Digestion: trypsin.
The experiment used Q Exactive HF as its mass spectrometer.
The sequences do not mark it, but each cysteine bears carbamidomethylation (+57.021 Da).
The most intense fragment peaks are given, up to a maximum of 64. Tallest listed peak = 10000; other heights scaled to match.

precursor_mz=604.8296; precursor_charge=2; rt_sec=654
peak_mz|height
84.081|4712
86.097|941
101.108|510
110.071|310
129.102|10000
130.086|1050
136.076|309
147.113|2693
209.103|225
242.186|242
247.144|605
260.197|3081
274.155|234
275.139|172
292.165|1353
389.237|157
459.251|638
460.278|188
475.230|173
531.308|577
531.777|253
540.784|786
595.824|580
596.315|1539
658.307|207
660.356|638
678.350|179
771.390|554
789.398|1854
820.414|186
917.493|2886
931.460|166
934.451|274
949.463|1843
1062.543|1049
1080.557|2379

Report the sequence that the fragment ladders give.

Precursor (2+) at m/z 604.8296: neutral mass 1207.645 Da.

y ions, from the C-terminus, starting at water plus a proton (19.018):
y1 147.113: +128.095 = K
y2 260.197: +113.084 = L/I
y3 389.237: +129.040 = E
y4 460.278: +71.041 = A
y5 531.308: +71.030 = A
y6 660.356: +129.048 = E
y7 789.398: +129.042 = E
y8 917.493: +128.095 = K
y9 1080.557: +163.064 = Y
Beyond the last y ion, up to the whole peptide (MH+): 128.09 = K

The b ions, taken from the N-terminus, build up from a proton (1.007):
b2 292.165: +291.158 = a gap (could be K + Y, in either order)
b? 678.350: +386.185 = an unassigned stretch
b? 820.414: +142.064 = a gap consistent with A + A
b? 949.463: +129.049 = E
b? 1062.543: +113.080 = L/I
Final b -> MH+ less water: 128.10 = K

The peptide comes out as KYKEEAAELK, calculated mass 1207.645 Da. The steps do not tell L from I, so the letters chosen there are not shown by the ladders.

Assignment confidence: almost certain, 99%
What each peak is: y_1-H2O 129.102, imm K-NH3 84.081, y_2 260.197, y_8 917.493, y_1 147.113, y_9 1080.557, y_7 789.398, b_8 949.463, parent-NH3++ 596.315, b_2 292.165, y_1-NH3 130.086, b_9 1062.543, imm L/I 86.097, y_9++ 540.784, y_8++ 459.251, y_6 660.356, parent-H2O++ 595.824, y_5 531.308, y_7-H2O 771.390, a_1 101.108, imm Y 136.076, b_9++ 531.777, y_2-H2O 242.186, b_2-H2O 274.155, y_4 460.278, b_7 820.414, b_5 678.350, b_8++ 475.230, b_2-NH3 275.139, b_8-H2O 931.460, y_3 389.237